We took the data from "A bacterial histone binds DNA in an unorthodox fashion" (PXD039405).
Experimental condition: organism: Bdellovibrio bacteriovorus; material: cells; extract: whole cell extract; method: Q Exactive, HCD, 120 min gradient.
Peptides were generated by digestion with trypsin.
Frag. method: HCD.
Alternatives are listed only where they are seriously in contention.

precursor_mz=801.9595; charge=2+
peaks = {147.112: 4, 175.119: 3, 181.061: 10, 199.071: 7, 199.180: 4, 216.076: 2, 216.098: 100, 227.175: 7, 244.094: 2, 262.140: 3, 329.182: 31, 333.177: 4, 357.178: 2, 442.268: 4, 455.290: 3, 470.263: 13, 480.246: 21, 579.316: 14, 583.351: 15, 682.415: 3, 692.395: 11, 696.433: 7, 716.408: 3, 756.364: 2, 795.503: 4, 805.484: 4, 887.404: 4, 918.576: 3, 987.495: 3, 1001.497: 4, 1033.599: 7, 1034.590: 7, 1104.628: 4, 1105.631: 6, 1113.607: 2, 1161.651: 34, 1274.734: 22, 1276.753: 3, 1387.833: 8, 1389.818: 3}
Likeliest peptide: SQILGADLILVFADK [0.99]
PTMs: none | Chemical formula: C74H123N17O22 | Monoisotopic mass: 1601.9029 Da | Taxon: Bdellovibrio bacteriovorus | Order not fixed by the main ion series: S1-Q2
Interpreted peaks:
y(1)	147.112
b(2)-NH3	199.071
internal IL-CO	199.180
b(2)	216.098
internal IL	227.175
internal GAD	244.094
y(2)	262.140
b(3)	329.182
y(3)	333.177
internal LGAD	357.178
b(4)	442.268
internal DLIL	455.290
y(4)	480.246
y(5)	579.316
y(6)	692.395
y(7)	805.484
y(8)	918.576
y(9)	1033.599
y(10)	1104.628
y(11)	1161.651
y(12)	1274.734
y(13)	1387.833